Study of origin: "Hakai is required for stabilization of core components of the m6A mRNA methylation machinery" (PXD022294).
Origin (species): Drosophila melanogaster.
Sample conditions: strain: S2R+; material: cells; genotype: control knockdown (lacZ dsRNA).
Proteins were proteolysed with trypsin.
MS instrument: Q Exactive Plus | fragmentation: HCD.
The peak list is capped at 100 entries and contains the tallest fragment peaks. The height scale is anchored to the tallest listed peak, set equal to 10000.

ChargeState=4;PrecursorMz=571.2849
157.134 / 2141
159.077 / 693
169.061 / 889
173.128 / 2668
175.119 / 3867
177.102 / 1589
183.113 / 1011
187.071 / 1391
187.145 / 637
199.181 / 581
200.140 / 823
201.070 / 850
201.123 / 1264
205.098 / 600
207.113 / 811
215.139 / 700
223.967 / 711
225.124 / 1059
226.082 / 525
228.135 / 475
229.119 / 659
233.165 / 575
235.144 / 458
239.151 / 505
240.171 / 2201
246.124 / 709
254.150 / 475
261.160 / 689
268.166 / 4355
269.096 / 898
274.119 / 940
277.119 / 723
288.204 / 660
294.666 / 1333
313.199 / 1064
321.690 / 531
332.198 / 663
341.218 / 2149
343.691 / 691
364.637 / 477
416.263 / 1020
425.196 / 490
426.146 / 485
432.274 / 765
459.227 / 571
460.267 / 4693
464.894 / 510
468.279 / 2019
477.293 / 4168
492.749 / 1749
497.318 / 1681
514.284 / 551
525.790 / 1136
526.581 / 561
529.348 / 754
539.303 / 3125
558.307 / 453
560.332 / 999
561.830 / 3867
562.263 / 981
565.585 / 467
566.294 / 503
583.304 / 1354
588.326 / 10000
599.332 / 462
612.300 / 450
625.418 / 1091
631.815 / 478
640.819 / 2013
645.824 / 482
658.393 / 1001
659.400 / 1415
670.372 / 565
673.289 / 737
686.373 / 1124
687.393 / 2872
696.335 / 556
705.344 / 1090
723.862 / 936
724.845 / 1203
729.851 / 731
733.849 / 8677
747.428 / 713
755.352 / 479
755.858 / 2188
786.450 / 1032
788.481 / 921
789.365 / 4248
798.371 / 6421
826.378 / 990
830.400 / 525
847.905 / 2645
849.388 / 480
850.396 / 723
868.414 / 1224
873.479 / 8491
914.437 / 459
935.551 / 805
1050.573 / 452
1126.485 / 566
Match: RVGFQVEGEDDDFYKRPPK (near certain, 99%)
Formula: C102H152N28O32 | Theoretical neutral mass: 2281.1127 Da | Intensity explained: 50% | Neutral mass: 2281.110 Da | Order not shown by the fragments: R1-G3, P17-K19
Identified fragments:
EG-CO internal	159.077
EG-H2O internal	169.061
GF-CO internal	177.102
EG internal	187.071
QV-CO internal	200.140
VE-CO internal	201.123
GF internal	205.098
QV internal	228.135
VE internal	229.119
b2-NH3	239.151
b5 2+	294.666
b3	313.199
y3	341.218
a4	432.274
b4	460.267
y7 2+	468.279
b9-H2O 2+	492.749
y4	497.318
y8 2+	525.790
a5	560.332
y9 2+	583.304
b5	588.326
y5	625.418
y10-H2O 2+	631.815
y10 2+	640.819
a6	659.400
b6-NH3	670.372
b6	687.393
y11-H2O 2+	696.335
y11 2+	705.344
y12-H2O 2+	724.845
y12 2+	733.849
y6	788.481
y13-H2O 2+	789.365
y13 2+	798.371
y14 2+	847.905
y7	935.551
y8	1050.573